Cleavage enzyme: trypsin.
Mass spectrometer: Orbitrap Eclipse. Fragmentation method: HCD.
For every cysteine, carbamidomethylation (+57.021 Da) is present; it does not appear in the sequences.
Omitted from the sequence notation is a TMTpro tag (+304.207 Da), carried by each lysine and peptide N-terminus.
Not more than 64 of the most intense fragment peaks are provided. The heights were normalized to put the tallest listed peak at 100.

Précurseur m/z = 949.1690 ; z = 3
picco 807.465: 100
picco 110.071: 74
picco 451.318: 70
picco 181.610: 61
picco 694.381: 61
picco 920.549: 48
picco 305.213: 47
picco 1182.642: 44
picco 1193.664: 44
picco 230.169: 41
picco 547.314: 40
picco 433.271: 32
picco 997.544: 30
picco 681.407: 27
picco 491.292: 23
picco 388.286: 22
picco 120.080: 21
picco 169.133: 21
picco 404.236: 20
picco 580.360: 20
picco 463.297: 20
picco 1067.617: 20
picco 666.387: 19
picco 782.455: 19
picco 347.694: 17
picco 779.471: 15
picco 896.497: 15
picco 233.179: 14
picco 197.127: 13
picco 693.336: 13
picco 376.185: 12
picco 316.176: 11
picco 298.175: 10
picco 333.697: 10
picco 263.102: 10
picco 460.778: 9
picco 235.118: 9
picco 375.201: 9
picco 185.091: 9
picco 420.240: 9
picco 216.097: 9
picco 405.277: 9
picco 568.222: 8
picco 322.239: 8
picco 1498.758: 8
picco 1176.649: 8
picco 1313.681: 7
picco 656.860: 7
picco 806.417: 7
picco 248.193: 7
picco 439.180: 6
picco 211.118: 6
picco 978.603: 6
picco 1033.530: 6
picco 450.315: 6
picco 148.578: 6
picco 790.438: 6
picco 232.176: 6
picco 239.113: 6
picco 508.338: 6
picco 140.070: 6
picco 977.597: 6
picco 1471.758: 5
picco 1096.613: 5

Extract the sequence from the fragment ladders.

Neutral precursor mass: 2844.485 Da, from m/z 949.1690 at charge 3+.

y ions in order from the C-terminus, measured from water plus a proton (19.018):
y1 451.318: +432.300 = K(+304.21)
y2 580.360: +129.042 = E
y3 681.407: +101.047 = T
y4 782.455: +101.048 = T
y5 896.497: +114.042 = N
y6 997.544: +101.047 = T
y7 1096.613: +99.069 = V
y8 1193.664: +97.051 = P
Interval from the last y ion to the full peptide (MH+): 1651.83 = an unread stretch

b ions: N-terminus first, starting mass one proton (1.007):
b1 433.271: +432.264 = Q with the terminal +304.21
b2 547.314: +114.043 = N
b3 694.381: +147.067 = F
b4 807.465: +113.084 = L/I
b5 920.549: +113.084 = L/I
b6 1067.617: +147.068 = F
b7 1182.642: +115.025 = D
b8 1313.681: +131.039 = M

b 1313.681 plus y 1193.664 differs from the neutral mass plus two protons by 339.15 = an unread stretch

That gives QNFLLFDM[gap 339.15]PVTNTTEK; these steps do not settle the rest. Leu and Ile weigh the same, so both are written L.

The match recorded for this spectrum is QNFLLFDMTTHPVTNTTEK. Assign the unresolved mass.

TTH weighs 339.154, for the gap of 339.15.
Its calculated mass is 2844.498 Da, and the precursor gives 2844.485.

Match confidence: 99%
Explained peaks: 110.071 is Imm-H, 120.080 is Imm-F, 169.133 is internal PV-CO, 197.127 is internal PV, 211.118 is internal TH-CO, 216.097 is internal TN, 235.118 is internal HP, 239.113 is internal TH, 263.102 is internal FD, 298.175 is internal PVT, 305.213 is cleaved tag, 375.201 is internal NFL, 376.185 is internal LFD, 405.277 is a1, 433.271 is b1, 451.318 is y1, 547.314 is b2, 580.360 is y2, 656.860 is y9-H2O 2+, 666.387 is a3, 681.407 is y3, 694.381 is b3, 779.471 is a4, 782.455 is y4, 790.438 is b4-NH3, 807.465 is b4, 896.497 is y5, 920.549 is b5, 997.544 is y6, 1067.617 is b6, 1096.613 is y7, 1176.649 is y8-NH3, 1182.642 is b7, 1193.664 is y8, 1313.681 is b8, 1498.758 is b10-NH3